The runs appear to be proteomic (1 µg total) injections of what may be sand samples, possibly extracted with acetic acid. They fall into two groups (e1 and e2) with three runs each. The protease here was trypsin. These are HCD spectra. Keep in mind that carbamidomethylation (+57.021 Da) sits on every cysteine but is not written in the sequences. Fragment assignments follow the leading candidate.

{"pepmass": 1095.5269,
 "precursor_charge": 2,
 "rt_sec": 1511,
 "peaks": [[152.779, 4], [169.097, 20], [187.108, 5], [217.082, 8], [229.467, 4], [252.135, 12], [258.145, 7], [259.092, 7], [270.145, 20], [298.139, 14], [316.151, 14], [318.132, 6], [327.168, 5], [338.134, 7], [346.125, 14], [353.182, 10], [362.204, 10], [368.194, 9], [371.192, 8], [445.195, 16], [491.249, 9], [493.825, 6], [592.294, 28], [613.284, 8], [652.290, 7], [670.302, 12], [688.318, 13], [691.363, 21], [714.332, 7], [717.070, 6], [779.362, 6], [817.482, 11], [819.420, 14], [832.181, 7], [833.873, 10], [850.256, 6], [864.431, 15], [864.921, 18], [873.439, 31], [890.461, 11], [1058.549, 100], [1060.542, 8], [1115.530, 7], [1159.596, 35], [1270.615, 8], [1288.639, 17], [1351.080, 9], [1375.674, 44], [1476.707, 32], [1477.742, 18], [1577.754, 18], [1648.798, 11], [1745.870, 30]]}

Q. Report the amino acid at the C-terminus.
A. The residue is lysine (K).

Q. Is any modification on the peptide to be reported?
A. The answer is no.

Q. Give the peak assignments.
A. y10 at 1058.55; y13 at 1375.67; y11 at 1159.60; y14 at 1476.71; y17^2+ at 873.44; y17 at 1745.87; y5 at 592.29; y6 at 691.36; b2-18 at 169.10; PAT internal at 270.15; y17-17^2+ at 864.92; y15 at 1577.75; y12 at 1288.64; b4 at 445.20; y17-18^2+ at 864.43; b3 at 316.15; SEE internal at 346.13; b3-18 at 298.14; y7 at 819.42; PAT-18 internal at 252.14; y16 at 1648.80; y8 at 890.46; y3 at 362.20; y4 at 491.25; PAAQ internal at 368.19; b6 at 613.28; y12-18 at 1270.62; PATT internal at 371.19; SE internal at 217.08; b7 at 714.33; EE internal at 259.09; y2-17 at 258.15; TSE internal at 318.13; b2 at 187.11

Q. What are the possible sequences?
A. VSEEPATTSETPAAQVTESQK (almost certain)

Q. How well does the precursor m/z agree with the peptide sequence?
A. The m/z should be 1095.5241 in theory, so the error is +2.6 ppm.

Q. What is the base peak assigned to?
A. It is y10 at m/z 1058.549: the last 10 residues (PAAQVTESQK), charge 1+.

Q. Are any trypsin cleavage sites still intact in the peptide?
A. No site was missed.

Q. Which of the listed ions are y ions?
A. y3, y4, y5, y6, y7, y8, y10, y11, y12, y13, y14, y15, y16 and y17.